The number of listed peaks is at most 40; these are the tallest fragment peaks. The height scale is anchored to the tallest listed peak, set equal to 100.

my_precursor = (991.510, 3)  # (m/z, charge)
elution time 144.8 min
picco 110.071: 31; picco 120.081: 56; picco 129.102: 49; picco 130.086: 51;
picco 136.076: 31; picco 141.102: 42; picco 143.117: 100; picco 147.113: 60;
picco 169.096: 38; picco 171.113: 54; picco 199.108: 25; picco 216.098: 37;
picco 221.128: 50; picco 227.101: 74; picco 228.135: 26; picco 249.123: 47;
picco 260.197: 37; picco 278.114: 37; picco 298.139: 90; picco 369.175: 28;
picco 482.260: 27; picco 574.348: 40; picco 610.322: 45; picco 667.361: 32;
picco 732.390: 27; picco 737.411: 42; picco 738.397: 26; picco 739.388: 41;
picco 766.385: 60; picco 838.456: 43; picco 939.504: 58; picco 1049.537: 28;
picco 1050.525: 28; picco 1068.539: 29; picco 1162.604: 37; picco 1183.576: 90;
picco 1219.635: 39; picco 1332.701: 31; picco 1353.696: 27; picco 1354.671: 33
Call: APEALFHPSVLGLESAGIDETTYNSILK, probability 0.99
Modified residues: none
Formula: C134H210N32O44
Intensity explained: 84%
Cleavages seen: 18 of 27
Observed mass: 2971.508 Da
Order not fixed by the main ion series: A1-P2, F6-H7, P8-V10, E14-A16, G17-I18, N24-I26
Annotated peaks:
110.071  imm H
120.081  imm F
129.102  y1-H2O
130.086  y1-NH3
136.076  imm Y
141.102  a2
143.117  LG-CO internal
147.113  y1
169.096  b2
171.113  LG internal
199.108  PE-CO internal
216.098  SAG internal
227.101  PE internal
260.197  y2
278.114  YN internal
298.139  b3
369.175  b4
482.260  b5
574.348  y5
610.322  b12++
737.411  y6
766.385  b7
838.456  y7
939.504  y8
1049.537  b10
1050.525  y9-H2O
1068.539  y9
1162.604  b11
1183.576  y10
1219.635  b12
1332.701  b13
1353.696  y12

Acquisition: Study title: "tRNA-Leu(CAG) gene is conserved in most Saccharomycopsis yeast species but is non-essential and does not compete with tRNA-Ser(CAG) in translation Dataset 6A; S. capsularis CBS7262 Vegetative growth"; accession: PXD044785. The sample material stems from Saccharomycopsis capsularis. The study asks whether the conserved tRNA-Leu(CAG) gene in Saccharomycopsis yeasts causes CUG codons to be translated as leucine, particularly during sporulation. This dataset profiles the proteome of vegetatively grown S. capsularis CBS7262. One sample was analysed as a fractionated digest and as a whole cell lysate, to check CUG codon translation by mass spectrometry. Experimental condition: strain: CBS7262; material: cells; time: vegetative growth, 3 days; medium: YPD agar. Cleavage enzyme: trypsin. Instrument used: Q Exactive. Fragmentation used: HCD.